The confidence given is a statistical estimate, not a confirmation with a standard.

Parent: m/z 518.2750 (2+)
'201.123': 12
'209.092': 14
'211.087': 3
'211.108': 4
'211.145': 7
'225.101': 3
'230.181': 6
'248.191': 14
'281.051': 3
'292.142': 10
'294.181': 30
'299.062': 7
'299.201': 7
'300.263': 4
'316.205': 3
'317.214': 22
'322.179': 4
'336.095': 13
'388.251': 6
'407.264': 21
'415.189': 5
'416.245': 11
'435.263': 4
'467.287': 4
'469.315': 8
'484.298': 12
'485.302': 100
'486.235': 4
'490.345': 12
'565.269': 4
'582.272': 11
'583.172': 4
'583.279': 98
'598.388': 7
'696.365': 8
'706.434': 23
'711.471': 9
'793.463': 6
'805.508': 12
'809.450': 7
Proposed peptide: EPLIPAS(ph)PK(+4)
Estimated confidence: 99%
Mods: phosphorylation on S7 and a SILAC label on K9
Molecular formula: C44H71[2H]4N10O16P
Error: +0.3 ppm
Bond coverage: 5 of 8
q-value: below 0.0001
Protein: FH1/FH2 domain-containing protein 1 (FHOD1, Q9Y613)
Position in protein: 517-525
Species: Homo sapiens
Peak labels: 209.092 b2-H2O+; 211.145 int PL; 230.181 y2-H2O+; 248.191 y2+; 292.142 y5++; 317.214 y3-H3PO4+; 322.179 b3-H2O+; 336.095 int PAS(ph); 388.251 y4-H3PO4+; 415.189 y3+; 435.263 b4-H2O+; 485.302 y5-H3PO4+; 565.269 y5-H2O+; 583.279 y5+; 598.388 y6-H3PO4+; 696.365 y6+; 711.471 y7-H3PO4+; 809.450 y7+

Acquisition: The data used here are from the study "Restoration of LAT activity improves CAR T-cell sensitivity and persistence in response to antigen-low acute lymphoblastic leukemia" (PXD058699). The sample under study is from Homo sapiens. Digestion protease: trypsin. Instrument = Q Exactive HF-X; fragmentation = HCD.